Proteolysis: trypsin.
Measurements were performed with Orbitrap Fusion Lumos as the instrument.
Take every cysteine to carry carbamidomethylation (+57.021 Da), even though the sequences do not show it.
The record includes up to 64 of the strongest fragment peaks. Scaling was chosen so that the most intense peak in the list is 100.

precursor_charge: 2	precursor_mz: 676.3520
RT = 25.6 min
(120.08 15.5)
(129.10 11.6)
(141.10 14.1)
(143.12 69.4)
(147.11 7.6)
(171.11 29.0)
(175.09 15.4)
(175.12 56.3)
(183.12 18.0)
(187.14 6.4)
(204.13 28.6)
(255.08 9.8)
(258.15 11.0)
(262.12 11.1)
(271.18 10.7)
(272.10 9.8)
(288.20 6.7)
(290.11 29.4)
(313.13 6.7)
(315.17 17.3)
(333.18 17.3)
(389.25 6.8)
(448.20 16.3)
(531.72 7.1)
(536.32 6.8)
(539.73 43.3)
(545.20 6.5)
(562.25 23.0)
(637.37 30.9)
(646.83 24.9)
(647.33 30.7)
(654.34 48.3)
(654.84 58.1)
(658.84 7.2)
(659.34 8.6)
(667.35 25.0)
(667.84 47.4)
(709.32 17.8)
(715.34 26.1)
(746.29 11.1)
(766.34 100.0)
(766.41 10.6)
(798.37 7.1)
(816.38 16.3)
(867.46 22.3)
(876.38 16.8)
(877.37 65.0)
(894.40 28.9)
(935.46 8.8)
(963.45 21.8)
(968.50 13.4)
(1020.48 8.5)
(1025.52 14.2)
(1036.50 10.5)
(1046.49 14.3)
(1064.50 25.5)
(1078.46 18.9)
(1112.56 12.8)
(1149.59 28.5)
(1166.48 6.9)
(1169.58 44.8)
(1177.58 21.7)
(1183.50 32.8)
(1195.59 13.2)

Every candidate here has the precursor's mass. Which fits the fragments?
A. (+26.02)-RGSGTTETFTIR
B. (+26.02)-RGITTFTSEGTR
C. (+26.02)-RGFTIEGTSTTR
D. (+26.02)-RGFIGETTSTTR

A.

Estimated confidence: 85%
Explained peaks: {"120.08": "imm(F)", "175.12": "y1+", "183.12": "b1+", "271.18": "y2-NH3+", "288.20": "y2+", "389.25": "y3+", "536.32": "y4+", "637.37": "y5+", "667.35": "prec-H2O++", "667.84": "prec-NH3++", "715.34": "b7+", "766.41": "y6+", "798.37": "b8-H2O+", "816.38": "b8+", "867.46": "y7+", "935.46": "a9+", "963.45": "b9+", "968.50": "y8+", "1025.52": "y9+", "1036.50": "a10+", "1046.49": "b10-H2O+", "1064.50": "b10+", "1112.56": "y10+", "1149.59": "a11+", "1169.58": "y11+", "1177.58": "b11+"}